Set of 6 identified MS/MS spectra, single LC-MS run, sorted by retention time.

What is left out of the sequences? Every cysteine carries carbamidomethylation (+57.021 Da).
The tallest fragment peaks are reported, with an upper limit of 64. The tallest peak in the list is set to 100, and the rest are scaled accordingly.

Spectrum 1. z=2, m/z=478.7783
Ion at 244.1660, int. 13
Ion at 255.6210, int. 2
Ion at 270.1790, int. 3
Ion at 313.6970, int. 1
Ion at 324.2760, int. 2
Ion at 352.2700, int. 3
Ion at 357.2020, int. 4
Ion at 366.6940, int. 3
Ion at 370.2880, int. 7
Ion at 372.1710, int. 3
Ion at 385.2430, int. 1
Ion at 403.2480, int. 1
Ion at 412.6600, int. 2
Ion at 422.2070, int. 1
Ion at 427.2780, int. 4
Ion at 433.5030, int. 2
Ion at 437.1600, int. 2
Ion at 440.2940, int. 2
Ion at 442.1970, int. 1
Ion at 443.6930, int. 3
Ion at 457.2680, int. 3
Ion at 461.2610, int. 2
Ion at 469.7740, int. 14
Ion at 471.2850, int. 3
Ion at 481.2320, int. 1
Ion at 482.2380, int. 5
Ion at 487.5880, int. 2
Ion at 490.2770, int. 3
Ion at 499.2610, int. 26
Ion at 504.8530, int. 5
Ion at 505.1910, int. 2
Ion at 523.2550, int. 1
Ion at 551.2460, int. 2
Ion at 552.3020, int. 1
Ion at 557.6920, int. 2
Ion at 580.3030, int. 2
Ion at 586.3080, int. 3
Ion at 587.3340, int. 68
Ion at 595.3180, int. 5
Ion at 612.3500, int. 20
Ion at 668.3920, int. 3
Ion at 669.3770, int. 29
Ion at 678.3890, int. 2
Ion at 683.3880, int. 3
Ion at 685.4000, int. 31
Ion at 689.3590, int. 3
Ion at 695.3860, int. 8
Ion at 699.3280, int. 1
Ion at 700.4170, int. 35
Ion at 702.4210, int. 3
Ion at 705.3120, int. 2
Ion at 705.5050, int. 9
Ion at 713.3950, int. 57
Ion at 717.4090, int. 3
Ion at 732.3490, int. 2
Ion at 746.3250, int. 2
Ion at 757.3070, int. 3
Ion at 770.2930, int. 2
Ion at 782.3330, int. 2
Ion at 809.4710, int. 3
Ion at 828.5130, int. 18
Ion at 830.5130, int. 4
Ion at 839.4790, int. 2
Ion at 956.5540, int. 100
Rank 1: RLGGDLTPK
Confidence: good
Other contenders: none in contention
Mods: none
Theoretical neutral mass: 955.5451 Da
Precursor error: -3.2 ppm
Intensity explained: 51%
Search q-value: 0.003
Fragment assignments:
ion	m/z
y2	244.1660
b7²⁺	357.2020
y4-H2O	440.2940
parent-H2O²⁺	469.7740
b5-NH3	482.2380
b5	499.2610
b6-NH3	595.3180
b6	612.3500
a7	685.4000
b7-H2O	695.3860
b7	713.3950
parent	956.5540

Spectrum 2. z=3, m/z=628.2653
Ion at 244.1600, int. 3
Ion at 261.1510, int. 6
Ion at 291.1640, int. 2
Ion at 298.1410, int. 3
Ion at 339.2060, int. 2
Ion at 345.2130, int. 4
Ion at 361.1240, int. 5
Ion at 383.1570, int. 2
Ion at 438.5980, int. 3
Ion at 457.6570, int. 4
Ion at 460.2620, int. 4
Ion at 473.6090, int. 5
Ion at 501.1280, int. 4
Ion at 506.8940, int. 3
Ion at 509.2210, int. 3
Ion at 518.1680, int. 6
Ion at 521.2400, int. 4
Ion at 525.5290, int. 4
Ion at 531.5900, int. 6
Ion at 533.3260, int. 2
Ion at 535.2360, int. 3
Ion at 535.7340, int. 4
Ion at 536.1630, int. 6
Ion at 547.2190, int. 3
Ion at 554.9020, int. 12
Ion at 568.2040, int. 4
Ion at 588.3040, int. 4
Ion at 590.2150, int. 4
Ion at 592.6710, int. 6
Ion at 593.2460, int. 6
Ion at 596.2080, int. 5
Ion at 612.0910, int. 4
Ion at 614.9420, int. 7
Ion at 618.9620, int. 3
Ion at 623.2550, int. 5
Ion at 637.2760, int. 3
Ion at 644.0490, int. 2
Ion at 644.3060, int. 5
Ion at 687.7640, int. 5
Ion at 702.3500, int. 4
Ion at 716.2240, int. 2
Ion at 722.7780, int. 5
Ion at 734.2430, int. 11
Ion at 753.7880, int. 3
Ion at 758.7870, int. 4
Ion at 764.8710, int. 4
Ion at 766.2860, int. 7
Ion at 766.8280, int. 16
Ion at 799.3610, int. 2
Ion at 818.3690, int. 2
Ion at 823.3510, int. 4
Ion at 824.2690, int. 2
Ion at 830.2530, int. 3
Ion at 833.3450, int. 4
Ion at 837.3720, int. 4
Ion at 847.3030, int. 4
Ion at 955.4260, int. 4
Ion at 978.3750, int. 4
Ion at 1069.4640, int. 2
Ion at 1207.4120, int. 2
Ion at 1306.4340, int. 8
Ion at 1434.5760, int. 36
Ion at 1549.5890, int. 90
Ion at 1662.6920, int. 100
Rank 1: GYIDSYDDHDNENTPK
Confidence: good
Other contenders: none in contention
Mods: none
Theoretical neutral mass: 1881.7653 Da
Precursor error: +4.6 ppm
Intensity explained: 54%
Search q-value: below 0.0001
Fragment assignments:
ion	m/z
y3	345.2130
y9²⁺	535.2360
y14³⁺	554.9020
y5	588.3040
y6	702.3500
y13-H2O²⁺	766.2860
y7-H2O	799.3610
y14-NH3²⁺	823.3510
y9	1069.4640
y12	1434.5760
y13	1549.5890
y14	1662.6920

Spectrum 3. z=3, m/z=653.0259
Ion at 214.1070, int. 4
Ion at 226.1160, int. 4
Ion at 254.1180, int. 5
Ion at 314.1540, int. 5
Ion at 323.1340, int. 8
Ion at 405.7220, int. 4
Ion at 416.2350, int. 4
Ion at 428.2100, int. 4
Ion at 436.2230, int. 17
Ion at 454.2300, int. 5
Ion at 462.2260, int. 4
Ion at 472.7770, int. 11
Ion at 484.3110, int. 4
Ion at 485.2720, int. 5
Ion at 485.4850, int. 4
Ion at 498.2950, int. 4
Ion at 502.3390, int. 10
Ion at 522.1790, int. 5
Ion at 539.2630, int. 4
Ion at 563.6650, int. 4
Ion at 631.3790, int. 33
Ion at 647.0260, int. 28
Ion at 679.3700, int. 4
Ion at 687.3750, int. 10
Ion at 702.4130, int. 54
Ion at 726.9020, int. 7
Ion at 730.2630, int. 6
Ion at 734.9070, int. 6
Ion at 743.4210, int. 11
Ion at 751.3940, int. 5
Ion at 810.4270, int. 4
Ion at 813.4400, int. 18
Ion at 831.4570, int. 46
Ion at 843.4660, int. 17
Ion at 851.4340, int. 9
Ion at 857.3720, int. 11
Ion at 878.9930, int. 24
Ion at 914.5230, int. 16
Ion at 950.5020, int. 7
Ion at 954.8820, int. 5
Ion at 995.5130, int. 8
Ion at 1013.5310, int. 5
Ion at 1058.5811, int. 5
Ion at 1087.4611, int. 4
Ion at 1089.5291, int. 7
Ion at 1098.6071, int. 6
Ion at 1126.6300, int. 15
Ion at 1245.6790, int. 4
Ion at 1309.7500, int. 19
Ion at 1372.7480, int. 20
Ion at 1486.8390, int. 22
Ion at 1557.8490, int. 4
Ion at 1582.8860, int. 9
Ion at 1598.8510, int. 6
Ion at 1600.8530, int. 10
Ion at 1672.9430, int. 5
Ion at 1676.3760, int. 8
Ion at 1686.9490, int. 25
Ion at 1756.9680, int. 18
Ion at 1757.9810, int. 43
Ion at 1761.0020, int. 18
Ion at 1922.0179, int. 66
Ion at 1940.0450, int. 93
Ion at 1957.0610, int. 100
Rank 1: EAASILKDANLEAENIKK
Confidence: firm
Other contenders: none in contention
Mods: none
Theoretical neutral mass: 1956.0528 Da
Precursor error: +1.6 ppm
Intensity explained: 50%
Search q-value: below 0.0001
Fragment assignments:
ion	m/z
b3-H2O	254.1180
b8-H2O²⁺	405.7220
y7²⁺	416.2350
b5-H2O	454.2300
y8²⁺	472.7770
internal ENIK	485.2720
y4	502.3390
y5	631.3790
parent-H2O³⁺	647.0260
y6	702.4130
y13-NH3²⁺	734.9070
y13²⁺	743.4210
b8-H2O	810.4270
y7-H2O	813.4400
y7	831.4570
y15²⁺	843.4660
y16²⁺	878.9930
y17²⁺	914.5230
b10-H2O	995.5130
b10	1013.5310
y9	1058.5811
b11	1126.6300
y12	1372.7480
y16	1756.9680
parent	1957.0610

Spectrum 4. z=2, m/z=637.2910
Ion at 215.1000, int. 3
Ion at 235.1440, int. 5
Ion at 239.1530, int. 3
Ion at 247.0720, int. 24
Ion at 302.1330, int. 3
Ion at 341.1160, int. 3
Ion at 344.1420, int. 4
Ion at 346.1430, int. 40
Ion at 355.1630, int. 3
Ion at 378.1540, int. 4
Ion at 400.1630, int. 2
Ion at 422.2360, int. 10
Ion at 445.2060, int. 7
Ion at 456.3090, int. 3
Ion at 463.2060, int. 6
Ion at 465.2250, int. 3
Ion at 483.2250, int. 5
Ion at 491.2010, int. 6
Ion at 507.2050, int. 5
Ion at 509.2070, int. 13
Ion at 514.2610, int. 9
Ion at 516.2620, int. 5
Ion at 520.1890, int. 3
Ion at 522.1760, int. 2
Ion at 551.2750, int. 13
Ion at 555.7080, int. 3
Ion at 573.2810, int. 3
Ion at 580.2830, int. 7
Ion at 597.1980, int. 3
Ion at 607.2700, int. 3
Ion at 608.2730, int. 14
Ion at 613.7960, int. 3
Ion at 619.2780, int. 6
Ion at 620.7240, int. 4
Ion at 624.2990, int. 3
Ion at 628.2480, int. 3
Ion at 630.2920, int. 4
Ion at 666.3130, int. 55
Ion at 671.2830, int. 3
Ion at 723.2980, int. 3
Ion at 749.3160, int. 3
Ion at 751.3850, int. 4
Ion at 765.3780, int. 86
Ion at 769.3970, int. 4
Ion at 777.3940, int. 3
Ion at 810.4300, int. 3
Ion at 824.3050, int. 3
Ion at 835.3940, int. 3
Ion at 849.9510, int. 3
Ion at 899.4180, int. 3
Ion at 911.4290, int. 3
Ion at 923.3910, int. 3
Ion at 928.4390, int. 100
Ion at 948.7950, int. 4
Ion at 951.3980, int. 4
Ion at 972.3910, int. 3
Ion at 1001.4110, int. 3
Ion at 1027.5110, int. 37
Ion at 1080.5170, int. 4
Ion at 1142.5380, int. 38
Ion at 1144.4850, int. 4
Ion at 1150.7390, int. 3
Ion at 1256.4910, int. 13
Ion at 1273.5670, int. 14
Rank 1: MDVYVDEFQK
Confidence: firm
Other contenders: none in contention
Mods: none
Theoretical neutral mass: 1272.5696 Da
Precursor error: -1.7 ppm
Intensity explained: 71%
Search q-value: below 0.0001
Fragment assignments:
ion	m/z
b2	247.0720
b3	346.1430
y3	422.2360
b4-H2O	491.2010
internal YVDE	507.2050
b4	509.2070
y8²⁺	514.2610
y4	551.2750
a5	580.2830
b5	608.2730
y5	666.3130
b6	723.2980
y6	765.3780
y7-NH3	911.4290
y7	928.4390
y8	1027.5110
y9	1142.5380

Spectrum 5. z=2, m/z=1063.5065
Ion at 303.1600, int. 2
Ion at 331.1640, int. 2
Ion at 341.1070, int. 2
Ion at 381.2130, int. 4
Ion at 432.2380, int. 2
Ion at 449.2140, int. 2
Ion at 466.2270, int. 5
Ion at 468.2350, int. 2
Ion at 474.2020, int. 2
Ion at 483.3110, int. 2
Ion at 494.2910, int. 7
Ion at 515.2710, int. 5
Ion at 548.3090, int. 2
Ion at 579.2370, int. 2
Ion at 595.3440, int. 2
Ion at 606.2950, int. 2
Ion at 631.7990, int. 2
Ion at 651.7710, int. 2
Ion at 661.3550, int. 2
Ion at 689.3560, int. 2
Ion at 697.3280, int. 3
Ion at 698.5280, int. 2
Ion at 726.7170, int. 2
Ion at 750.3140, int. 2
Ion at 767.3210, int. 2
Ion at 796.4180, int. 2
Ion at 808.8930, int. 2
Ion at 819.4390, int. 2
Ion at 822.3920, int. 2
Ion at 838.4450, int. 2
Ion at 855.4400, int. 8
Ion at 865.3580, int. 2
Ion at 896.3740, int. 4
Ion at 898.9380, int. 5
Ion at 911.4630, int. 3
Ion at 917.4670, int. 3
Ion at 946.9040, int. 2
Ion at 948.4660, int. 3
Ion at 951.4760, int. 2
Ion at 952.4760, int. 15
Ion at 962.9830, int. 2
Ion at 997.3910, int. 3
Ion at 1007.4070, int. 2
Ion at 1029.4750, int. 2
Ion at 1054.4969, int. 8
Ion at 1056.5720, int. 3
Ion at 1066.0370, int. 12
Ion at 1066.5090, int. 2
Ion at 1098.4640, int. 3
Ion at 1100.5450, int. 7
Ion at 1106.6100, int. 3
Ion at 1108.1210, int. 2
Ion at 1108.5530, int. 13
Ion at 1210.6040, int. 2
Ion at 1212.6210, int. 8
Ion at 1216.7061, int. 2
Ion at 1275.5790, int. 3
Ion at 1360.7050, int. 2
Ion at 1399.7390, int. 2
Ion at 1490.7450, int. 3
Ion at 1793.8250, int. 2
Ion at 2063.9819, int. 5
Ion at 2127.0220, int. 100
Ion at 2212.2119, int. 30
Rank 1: TTGAYGESFLFDNQTLYAK
Confidence: good
Other contenders: none in contention
Mods: none
Theoretical neutral mass: 2125.0004 Da
Precursor error: -0.9 ppm
Intensity explained: 16%
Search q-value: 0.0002
Fragment assignments:
ion	m/z
b4	331.1640
y3	381.2130
y4	494.2910
y5	595.3440
b8	767.3210
y7-H2O	819.4390
b9-H2O	896.3740
y8	952.4760
parent-H2O²⁺	1054.4969
y10	1212.6210

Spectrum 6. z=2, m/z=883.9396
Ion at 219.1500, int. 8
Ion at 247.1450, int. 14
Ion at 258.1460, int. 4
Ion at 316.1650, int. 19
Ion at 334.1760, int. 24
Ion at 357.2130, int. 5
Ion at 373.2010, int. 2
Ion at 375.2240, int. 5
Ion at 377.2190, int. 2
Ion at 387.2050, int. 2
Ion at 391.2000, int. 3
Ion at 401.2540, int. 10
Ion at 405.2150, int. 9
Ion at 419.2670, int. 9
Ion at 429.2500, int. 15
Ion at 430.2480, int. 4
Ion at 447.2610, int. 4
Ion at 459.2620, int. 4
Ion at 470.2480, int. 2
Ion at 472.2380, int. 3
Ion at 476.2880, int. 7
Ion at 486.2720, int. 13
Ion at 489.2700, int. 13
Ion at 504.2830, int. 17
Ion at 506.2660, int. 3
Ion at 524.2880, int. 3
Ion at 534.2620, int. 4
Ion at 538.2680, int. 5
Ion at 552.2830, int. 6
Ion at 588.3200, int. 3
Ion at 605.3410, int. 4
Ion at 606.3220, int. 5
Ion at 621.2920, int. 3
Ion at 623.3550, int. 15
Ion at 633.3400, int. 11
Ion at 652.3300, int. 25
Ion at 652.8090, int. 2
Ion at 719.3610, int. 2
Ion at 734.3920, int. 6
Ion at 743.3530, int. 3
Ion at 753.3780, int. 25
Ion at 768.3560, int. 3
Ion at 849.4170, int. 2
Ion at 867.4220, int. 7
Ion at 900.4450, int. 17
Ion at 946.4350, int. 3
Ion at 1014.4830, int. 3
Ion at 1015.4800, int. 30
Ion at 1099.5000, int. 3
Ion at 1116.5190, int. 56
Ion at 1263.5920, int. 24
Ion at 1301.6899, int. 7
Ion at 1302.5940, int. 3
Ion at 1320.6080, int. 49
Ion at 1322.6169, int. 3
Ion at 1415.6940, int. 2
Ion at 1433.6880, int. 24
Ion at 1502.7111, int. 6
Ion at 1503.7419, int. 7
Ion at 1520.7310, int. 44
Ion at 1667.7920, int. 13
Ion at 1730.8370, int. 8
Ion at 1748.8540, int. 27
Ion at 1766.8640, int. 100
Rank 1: VFSLGFTDFTYNEVK
Confidence: firm
Other contenders: none in contention
Mods: none
Theoretical neutral mass: 1765.8563 Da
Precursor error: +4.7 ppm
Intensity explained: 81%
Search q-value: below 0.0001
Fragment assignments:
ion	m/z
a2	219.1500
b2	247.1450
internal SLG	258.1460
b3-H2O	316.1650
b3	334.1760
y3-H2O	357.2130
y3	375.2240
internal FSLG	405.2150
a4	419.2670
b4-H2O	429.2500
b4	447.2610
y4-NH3	472.2380
a5	476.2880
b5-H2O	486.2720
y4	489.2700
b5	504.2830
b6-H2O	633.3400
y5	652.3300
b7-H2O	734.3920
y6	753.3780
b8-H2O	849.4170
b8	867.4220
y7	900.4450
b9	1014.4830
y8	1015.4800
y9-NH3	1099.5000
y9	1116.5190
y10	1263.5920
y11-H2O	1302.5940
y11	1320.6080
y12-H2O	1415.6940
y12	1433.6880
y13-H2O	1502.7111
y13	1520.7310
y14	1667.7920
parent	1766.8640

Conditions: Source species: Flavobacterium johnsoniae. The protease here was trypsin. Data were collected on timsTOF Pro.